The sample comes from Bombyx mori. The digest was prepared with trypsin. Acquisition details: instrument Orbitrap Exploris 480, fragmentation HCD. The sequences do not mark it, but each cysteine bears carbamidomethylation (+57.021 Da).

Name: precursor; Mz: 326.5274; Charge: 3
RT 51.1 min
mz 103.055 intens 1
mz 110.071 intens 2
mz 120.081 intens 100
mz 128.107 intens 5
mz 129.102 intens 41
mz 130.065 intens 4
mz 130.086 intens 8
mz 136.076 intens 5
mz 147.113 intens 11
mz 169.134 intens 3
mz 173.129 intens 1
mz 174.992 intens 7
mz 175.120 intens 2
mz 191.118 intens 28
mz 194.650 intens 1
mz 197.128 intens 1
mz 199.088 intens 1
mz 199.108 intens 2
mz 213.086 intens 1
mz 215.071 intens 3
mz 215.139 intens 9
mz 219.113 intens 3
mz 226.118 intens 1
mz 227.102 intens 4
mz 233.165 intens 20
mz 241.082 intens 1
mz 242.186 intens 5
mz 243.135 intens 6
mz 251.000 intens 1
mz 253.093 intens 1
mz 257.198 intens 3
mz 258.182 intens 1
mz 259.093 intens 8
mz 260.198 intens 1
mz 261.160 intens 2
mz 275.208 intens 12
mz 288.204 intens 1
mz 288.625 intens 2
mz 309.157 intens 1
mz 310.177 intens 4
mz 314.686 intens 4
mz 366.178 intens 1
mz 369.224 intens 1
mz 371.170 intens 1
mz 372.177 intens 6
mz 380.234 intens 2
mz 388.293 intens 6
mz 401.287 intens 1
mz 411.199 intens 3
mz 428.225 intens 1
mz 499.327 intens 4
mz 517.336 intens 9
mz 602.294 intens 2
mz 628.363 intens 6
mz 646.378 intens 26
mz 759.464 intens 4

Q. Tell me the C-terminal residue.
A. That is lysine (K).

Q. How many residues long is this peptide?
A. Residue count: 8.

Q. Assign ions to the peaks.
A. 147.113 -> y1+; 275.208 -> y2+; 388.293 -> y3+; 194.650 -> y3++; 517.336 -> y4+; 646.378 -> y5+; 759.464 -> y6+; 380.234 -> y6++; 219.113 -> b2+; 129.102 -> y1-H2O+; 130.086 -> y1-NH3+; 257.198 -> y2-H2O+; 258.182 -> y2-NH3+; 499.327 -> y4-H2O+; 628.363 -> y5-H2O+; 314.686 -> y5-H2O++; 191.118 -> a2+; 215.139 -> int IE-CO; 233.165 -> int FI-CO; 241.082 -> int EE-H2O; 242.186 -> int IK; 243.135 -> int IE; 259.093 -> int EE; 261.160 -> int FI; 372.177 -> int IEE; 120.081 -> immonium F

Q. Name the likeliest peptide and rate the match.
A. AFIEEIKK
Posterior probability: 99%

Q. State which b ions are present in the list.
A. b2.

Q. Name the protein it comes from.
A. Chitinase domain-containing protein 1 (101745440, A0A8R2ARL8), residues 175 to 182.

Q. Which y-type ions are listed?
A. y1, y2, y3, y4, y5 and y6.

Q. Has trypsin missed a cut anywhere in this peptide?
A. 1: after K7.